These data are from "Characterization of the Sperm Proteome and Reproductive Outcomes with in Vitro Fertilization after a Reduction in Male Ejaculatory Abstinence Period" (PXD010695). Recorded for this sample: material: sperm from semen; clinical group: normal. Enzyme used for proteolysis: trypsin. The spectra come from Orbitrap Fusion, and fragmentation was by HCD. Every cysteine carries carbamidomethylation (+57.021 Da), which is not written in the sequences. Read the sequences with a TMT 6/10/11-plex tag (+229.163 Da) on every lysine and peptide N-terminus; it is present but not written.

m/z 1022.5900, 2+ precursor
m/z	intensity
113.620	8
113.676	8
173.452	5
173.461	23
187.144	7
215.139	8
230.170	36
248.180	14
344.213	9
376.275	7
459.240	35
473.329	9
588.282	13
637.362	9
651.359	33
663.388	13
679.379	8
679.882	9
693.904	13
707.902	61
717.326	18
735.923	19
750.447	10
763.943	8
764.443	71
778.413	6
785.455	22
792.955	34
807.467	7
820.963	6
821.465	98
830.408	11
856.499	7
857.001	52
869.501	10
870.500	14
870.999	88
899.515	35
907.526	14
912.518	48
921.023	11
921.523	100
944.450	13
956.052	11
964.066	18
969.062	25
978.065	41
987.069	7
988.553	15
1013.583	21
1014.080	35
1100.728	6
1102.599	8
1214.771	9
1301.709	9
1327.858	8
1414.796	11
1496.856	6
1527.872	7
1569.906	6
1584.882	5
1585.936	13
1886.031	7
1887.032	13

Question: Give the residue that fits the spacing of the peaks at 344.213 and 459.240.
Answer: It works out to 115.027, which fits aspartate (D) (residue mass 115.027).

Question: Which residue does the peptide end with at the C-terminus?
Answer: Alanine, i.e. A.

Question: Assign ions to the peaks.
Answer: {"1100.728": "y9+", "1214.771": "y10+ +N", "1327.858": "y11+ +L", "1585.936": "y13+ +EE", "344.213": "b1+ +N", "459.240": "b2+ +D", "588.282": "b3+ +E", "717.326": "b4+ +E", "830.408": "b5+ +L", "944.450": "b6+ +N", "1301.709": "b7+ +K", "651.359": "b7++", "1414.796": "b8+ +L", "707.902": "b8++", "1527.872": "b9+ +L", "764.443": "b9++", "792.955": "b10++ +G", "821.465": "b11++ +G", "870.999": "b12++ +V", "921.523": "b13++ +T", "978.065": "b14++ +I", "912.518": "b13-H2O++", "969.062": "b14-H2O++", "1013.583": "parent-H2O++", "1014.080": "parent-NH3++", "187.144": "int TI-CO", "215.139": "int TI", "230.170": "whole tag"}

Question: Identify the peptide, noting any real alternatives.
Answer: NDEELNKLLGGVTIA [almost certain]